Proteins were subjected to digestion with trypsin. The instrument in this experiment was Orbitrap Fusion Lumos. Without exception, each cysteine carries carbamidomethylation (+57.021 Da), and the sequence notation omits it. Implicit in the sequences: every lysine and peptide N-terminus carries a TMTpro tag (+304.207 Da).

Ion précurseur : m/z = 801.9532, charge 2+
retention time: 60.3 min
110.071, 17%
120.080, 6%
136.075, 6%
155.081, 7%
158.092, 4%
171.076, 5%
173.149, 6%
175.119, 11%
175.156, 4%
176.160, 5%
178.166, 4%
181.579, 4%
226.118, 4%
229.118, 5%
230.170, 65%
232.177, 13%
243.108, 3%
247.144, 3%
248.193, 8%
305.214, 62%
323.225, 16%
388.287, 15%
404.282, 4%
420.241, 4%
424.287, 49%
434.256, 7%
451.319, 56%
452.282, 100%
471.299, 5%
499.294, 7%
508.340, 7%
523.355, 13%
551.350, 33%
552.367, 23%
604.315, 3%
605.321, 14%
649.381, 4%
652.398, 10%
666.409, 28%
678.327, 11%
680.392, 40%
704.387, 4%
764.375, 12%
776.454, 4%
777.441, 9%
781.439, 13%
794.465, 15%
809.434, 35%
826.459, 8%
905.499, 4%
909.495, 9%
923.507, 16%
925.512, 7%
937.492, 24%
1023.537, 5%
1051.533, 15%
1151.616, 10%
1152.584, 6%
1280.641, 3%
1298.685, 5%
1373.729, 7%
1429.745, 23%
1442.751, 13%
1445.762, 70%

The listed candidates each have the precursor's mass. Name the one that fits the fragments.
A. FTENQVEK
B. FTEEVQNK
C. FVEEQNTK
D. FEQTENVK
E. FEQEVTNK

FVEEQNTK, labeled C.

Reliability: secure, 99%
Fragment annotation:
m/z 451.319: y_1
m/z 552.367: y_2
m/z 666.409: y_3
m/z 794.465: y_4
m/z 923.507: y_5
m/z 1151.616: y_7
m/z 452.282: b_1
m/z 551.350: b_2
m/z 680.392: b_3
m/z 809.434: b_4
m/z 937.492: b_5
m/z 1051.533: b_6
m/z 1152.584: b_7
m/z 649.381: y_3-NH3
m/z 776.454: y_4-H2O
m/z 777.441: y_4-NH3
m/z 905.499: y_5-H2O
m/z 424.287: a_1
m/z 523.355: a_2
m/z 652.398: a_3
m/z 781.439: a_4
m/z 909.495: a_5
m/z 1023.537: a_6
m/z 229.118: VE internal
m/z 243.108: QN internal
m/z 120.080: immonium F
m/z 305.214: tag ion